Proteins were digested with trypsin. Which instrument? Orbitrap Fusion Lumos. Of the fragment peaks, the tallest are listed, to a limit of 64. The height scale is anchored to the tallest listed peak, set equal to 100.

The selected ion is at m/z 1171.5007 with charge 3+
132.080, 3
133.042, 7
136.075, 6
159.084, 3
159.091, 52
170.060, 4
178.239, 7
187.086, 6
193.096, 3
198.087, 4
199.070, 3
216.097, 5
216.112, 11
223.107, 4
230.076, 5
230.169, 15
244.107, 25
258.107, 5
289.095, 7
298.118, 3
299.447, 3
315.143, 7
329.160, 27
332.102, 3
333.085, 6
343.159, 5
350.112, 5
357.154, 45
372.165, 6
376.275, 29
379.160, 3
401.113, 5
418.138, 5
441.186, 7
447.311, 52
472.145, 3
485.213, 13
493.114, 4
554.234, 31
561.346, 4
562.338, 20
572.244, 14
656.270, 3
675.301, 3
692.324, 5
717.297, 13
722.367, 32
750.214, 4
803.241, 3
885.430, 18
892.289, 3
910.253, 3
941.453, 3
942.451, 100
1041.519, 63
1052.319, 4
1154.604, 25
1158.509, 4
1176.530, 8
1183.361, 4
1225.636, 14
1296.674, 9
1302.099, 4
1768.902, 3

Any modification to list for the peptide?
Yes, namely acetylation on the N-terminus, carbamidomethylation on C12, carbamidomethylation on C15, carbamidomethylation on C16, carbamidomethylation on C25 and a TMT 6/10/11-plex tag on K28.

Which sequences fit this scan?
[Acetyl]-AGWQSYVDNLMC[Carbamidomethyl]DGC[Carbamidomethyl]C[Carbamidomethyl]QEAAIVGYC[Carbamidomethyl]DAK[TMT6plex]
Est. probability: 99%

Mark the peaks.
133.042: Imm-C(cam), 136.075: Imm-Y, 159.091: Imm-W, 198.087: int QS-H2O, 216.097: int QS, 216.112: int GW-CO, 230.076: int DN, 230.169: tag ion, 244.107: int GW, 258.107: int QE, 289.095: int C[Carbamidomethyl]Q, 315.143: int WQ, 329.160: a3, 333.085: int C[Carbamidomethyl]DG, 343.159: int DNL, 357.154: b3, 372.165: int GWQ, 376.275: y1, 379.160: int QSY, 418.138: int C[Carbamidomethyl]QE, 447.311: y2, 485.213: b4, 493.114: int C[Carbamidomethyl]DGC[Carbamidomethyl], 554.234: b5-H2O, 562.338: y3, 572.244: b5, 717.297: b6-H2O, 722.367: y4, 885.430: y5, 942.451: y6, 1041.519: y7, 1154.604: y8, 1158.509: b10-H2O, 1176.530: b10, 1225.636: y9, 1296.674: y10

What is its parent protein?
Profilin (PFN2, A0ABI7Y551), residues 2 to 29.